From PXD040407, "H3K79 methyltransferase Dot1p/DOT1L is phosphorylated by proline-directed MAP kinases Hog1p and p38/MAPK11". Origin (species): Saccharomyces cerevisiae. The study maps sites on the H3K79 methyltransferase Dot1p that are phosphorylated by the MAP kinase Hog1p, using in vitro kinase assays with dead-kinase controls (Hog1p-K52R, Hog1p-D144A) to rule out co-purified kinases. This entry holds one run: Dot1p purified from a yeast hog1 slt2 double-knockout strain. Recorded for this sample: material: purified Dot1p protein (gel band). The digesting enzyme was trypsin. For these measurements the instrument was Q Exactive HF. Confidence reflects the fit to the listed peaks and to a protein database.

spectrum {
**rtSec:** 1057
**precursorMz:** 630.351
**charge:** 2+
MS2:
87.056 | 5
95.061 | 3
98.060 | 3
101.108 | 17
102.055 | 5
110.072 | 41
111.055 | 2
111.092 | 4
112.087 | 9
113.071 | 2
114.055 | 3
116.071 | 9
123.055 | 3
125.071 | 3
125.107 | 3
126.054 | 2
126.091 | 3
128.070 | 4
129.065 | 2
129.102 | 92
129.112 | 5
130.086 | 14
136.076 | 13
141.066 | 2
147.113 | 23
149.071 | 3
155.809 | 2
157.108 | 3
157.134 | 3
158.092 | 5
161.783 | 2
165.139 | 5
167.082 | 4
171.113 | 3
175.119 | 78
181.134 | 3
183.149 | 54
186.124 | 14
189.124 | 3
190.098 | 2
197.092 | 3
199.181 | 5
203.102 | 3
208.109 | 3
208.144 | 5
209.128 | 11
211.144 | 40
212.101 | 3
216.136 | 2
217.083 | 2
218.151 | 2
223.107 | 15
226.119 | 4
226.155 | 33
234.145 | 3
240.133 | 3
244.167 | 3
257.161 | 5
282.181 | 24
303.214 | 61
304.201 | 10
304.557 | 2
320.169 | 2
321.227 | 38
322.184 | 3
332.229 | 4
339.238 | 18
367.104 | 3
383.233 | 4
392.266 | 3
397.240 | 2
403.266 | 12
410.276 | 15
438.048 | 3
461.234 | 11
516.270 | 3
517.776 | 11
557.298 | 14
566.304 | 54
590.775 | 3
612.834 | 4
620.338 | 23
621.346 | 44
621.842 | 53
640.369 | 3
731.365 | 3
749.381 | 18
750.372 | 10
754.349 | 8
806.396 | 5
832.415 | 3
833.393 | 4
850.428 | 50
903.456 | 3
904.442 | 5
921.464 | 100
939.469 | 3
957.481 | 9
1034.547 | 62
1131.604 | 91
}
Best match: KPLATESTEKR
Probability correct: 0.99
Modified residues: none
Chemical formula: C53H94N16O19
Explained intensity: 71%
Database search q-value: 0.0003
Order not shown by the fragments: S7-E9
Fragment annotation: 921.464 y8, 1131.604 y10, 175.119 y1, 1034.547 y9, 303.214 y2, 566.304 y10(2+), 183.149 internal PL-CO, 621.842 parent-NH3(2+), 850.428 y7, 621.346 parent-H2O(2+), 211.144 internal PL, 321.227 b3-H2O, 226.155 b2, 282.181 internal PLA, 620.338 y5, 339.238 b3, 749.381 y6, 101.108 a1, 410.276 b4, 557.298 y10-H2O(2+), 517.776 y9(2+), 209.128 b2-NH3, 461.234 y8(2+), 957.481 b9, 112.087 Imm-R-NH3, 904.442 y8-NH3, 102.055 Imm-E, 158.092 y1-NH3, 208.144 b2-H2O, 129.112 Imm-R, 833.393 y7-NH3, 832.415 y7-H2O, 640.369 b6, 939.469 b9-H2O, 903.456 y8-H2O, 731.365 y6-H2O, 392.266 b4-H2O, 157.108 y1-H2O, 516.270 y4-NH3, 217.083 internal ES